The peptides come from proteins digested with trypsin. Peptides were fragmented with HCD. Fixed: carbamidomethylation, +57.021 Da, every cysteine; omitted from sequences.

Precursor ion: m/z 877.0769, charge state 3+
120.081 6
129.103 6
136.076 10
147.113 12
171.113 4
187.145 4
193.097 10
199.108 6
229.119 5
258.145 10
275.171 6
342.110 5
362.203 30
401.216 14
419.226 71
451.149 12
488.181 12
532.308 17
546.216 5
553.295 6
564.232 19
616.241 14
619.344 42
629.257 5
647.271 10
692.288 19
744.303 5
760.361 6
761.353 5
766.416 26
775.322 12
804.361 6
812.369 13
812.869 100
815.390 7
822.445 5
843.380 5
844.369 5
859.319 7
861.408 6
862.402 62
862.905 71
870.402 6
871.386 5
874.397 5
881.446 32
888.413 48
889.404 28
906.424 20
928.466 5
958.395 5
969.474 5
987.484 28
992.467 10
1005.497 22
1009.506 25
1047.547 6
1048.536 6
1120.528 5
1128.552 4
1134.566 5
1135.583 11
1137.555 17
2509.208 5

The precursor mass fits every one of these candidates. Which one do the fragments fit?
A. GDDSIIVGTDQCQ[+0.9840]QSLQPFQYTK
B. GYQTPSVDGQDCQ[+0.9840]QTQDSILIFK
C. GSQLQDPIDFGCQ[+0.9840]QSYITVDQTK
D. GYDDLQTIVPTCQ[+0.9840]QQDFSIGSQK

D

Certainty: 98%
Interpreted peaks: 812.869 = y14^2+; 862.905 = y15^2+ isotope; 419.226 = y4; 862.402 = y15^2+; 888.413 = b8-H2O; 619.344 = y6; 881.446 = y8; 362.203 = y3; 987.484 = b9-H2O; 889.404 = b8-NH3; 766.416 = y7; 1009.506 = y9; 1005.497 = b9; 906.424 = b8; 692.288 = b6; 564.232 = b5; 532.308 = y5; 1137.555 = y10; 616.241 = internal-PTCQ[+0.9840]Q; 401.216 = y4-H2O; 488.181 = internal-PTCQ[+0.9840]; 775.322 = b7-H2O; 451.149 = b4; 147.113 = y1; 136.076 = immonium Y; 193.097 = a2; 992.467 = y9-NH3; 258.145 = y2-NH3; 804.361 = y14-NH3^2+; 199.108 = internal-PT; 120.081 = immonium F; 275.171 = y2; 129.103 = y1-H2O; 871.386 = precursor-NH3^3+; 969.474 = y17^2+; 546.216 = b5-H2O; 744.303 = internal-PTCQ[+0.9840]QQ; 229.119 = internal-DL; 1120.528 = y10-NH3; 171.113 = internal-IG